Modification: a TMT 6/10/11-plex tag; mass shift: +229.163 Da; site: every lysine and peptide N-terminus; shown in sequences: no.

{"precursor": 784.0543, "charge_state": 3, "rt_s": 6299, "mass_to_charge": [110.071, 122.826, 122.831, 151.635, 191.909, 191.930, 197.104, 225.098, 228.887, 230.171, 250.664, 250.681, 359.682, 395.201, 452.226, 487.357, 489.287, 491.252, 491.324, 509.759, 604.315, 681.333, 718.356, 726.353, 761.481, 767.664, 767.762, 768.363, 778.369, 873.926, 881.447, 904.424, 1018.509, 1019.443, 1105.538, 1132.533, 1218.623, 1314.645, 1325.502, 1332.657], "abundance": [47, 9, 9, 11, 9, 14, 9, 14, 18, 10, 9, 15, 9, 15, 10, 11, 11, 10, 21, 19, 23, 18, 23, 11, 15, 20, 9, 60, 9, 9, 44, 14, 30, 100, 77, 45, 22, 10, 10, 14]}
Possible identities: {"SATDNAN(deam)DLISHLSTQYNR": "confident"}
PTMs: deamidation on N7 | Calculated mass: 2349.1400 Da | Cleavages seen: 12 of 18 | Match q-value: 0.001 | Species: Lacticaseibacillus rhamnosus | Precursor neutral mass: 2349.141 Da
Fragment annotation:
110.071	imm(H)
197.104	internal SH-CO
225.098	internal SH
230.171	tag ion
452.226	y3
489.287	b3
509.759	y8^2
604.315	b4
681.333	y5
718.356	b5
726.353	b12-H2O^2
768.363	y6
873.926	y15^2
881.447	y7
904.424	b7
1018.509	y8
1019.443	b8
1105.538	y9
1132.533	b9
1218.623	y10
1314.645	b11-H2O
1332.657	b11

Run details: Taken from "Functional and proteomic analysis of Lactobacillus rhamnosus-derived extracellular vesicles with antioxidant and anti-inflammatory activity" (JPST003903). Derived from Lacticaseibacillus rhamnosus. Experimental condition: strain: BS-Pro-8 (KCTC 15876BP); material: bacterial vesicles (extracellular vesicles and cell-derived vesicles, pooled); method: TMT 6-plex, nano-LC C18, Orbitrap Exploris 480; tmt channels: extracellular vesicles and cell-derived vesicles. The protease used was trypsin. Note that fragmentation was by HCD.